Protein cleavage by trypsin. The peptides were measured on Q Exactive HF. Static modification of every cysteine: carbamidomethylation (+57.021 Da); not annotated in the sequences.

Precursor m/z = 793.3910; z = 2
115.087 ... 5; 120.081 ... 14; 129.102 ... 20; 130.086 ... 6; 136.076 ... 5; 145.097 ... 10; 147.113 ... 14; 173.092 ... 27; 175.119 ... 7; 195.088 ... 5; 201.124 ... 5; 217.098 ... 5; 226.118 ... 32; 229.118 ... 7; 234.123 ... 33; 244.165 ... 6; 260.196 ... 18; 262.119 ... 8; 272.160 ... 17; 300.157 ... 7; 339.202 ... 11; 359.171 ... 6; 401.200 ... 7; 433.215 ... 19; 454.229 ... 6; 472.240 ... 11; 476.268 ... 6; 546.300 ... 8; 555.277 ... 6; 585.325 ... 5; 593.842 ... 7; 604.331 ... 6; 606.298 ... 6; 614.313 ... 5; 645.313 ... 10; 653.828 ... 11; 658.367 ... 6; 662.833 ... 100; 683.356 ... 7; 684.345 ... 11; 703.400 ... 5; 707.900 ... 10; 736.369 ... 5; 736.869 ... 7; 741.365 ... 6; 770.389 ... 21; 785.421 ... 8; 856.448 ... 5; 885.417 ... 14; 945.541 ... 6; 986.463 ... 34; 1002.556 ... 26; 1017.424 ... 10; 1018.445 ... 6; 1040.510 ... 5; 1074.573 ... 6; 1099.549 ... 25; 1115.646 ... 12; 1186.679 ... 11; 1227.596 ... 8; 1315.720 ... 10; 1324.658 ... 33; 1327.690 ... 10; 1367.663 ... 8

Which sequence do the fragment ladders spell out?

The precursor is at m/z 793.3910, its charge is 2+, and its neutral mass is 1584.767 Da.

y ions, from the C-terminus, starting at water plus a proton (19.018):
y1 175.119: +156.101 = R
y 433.215: +258.096 = maybe E + E
y 546.300: +113.085 = L/I
y 683.356: +137.056 = H
y 770.389: +87.033 = S
y 885.417: +115.028 = D
y 986.463: +101.046 = T
y 1099.549: +113.086 = L/I
y 1227.596: +128.047 = Q
y 1324.658: +97.062 = P
Delta mass, final y ion to intact peptide (MH+): 261.12 = a gap, perhaps F + N

Take a proton (1.007) as the start and read the b series from the N-terminus:
b2 262.119: +261.112 = a gap, perhaps F + N
b3 359.171: +97.052 = P

These singly charged ions give only part of the sequence: (261.112 Da)PQLTDSHL(258.096 Da)R. Read L as L or I.

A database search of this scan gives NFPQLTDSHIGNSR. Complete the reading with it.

261.112 = NF (calculated 261.111)
258.096 = GNS (calculated 258.096)
Calculated mass 1584.764 Da; observed 1584.767 Da.

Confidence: 99%
Peak annotations:
120.081 → immonium F
175.119 → y1
226.118 → internal PQ
234.123 → a2
262.119 → b2
339.202 → internal PQL
359.171 → b3
433.215 → y4
546.300 → y5
555.277 → internal PQLTD
614.313 → y11^2
653.828 → y12-H2O^2
662.833 → y12^2
683.356 → y6
736.369 → y13^2
736.869 → y13^2 13C
770.389 → y7
885.417 → y8
986.463 → y9
1099.549 → y10
1227.596 → y11
1324.658 → y12